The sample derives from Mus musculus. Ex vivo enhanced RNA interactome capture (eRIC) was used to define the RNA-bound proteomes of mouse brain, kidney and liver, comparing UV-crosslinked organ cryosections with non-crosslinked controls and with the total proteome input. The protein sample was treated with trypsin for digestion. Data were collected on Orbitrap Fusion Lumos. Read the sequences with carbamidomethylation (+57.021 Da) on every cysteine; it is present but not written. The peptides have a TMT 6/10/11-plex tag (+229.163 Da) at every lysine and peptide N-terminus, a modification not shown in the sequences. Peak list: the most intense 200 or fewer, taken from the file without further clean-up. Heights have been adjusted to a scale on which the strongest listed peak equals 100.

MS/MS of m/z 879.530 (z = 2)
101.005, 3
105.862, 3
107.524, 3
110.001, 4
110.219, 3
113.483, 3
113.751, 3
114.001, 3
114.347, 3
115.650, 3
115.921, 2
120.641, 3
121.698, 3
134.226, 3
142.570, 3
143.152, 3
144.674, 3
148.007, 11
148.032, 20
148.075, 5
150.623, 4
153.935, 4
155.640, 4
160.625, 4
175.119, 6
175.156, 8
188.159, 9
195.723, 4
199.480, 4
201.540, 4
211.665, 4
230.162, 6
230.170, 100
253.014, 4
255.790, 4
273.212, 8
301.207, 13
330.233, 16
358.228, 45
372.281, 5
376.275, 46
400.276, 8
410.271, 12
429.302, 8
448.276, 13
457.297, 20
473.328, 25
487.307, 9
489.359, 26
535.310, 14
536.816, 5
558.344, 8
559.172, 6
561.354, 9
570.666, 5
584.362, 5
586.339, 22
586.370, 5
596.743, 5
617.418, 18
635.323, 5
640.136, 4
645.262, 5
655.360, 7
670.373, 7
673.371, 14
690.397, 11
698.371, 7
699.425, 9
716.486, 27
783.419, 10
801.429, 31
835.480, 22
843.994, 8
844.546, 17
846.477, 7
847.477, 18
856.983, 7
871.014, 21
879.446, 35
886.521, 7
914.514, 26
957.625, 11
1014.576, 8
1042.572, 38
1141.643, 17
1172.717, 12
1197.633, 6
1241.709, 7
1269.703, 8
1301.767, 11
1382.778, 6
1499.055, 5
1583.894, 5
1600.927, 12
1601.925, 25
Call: QVESQLQVQLK (99%)
Elemental formula: C72[13C]8H138N18[15N]2O23; Calculated monoisotopic mass: 1757.0453 Da; Share of listed intensity explained: 54%; Order not fixed by the main ion series: none
Assigned peaks:
230.170	whole tag
330.233	a(1)
358.228	b(1)
376.275	y(1)
429.302	a(2)
457.297	b(2)
489.359	y(2)
558.344	a(3)
586.339	b(3)
617.418	y(3)
655.360	b(4)-H2O
673.371	b(4)
716.486	y(4)
783.419	b(5)-H2O
801.429	b(5)
844.546	y(5)
871.014	p-NH3²⁺
886.521	a(6)
914.514	b(6)
957.625	y(6)
1014.576	a(7)
1042.572	b(7)
1141.643	b(8)
1172.717	y(8)
1241.709	a(9)
1269.703	b(9)
1301.767	y(9)
1382.778	b(10)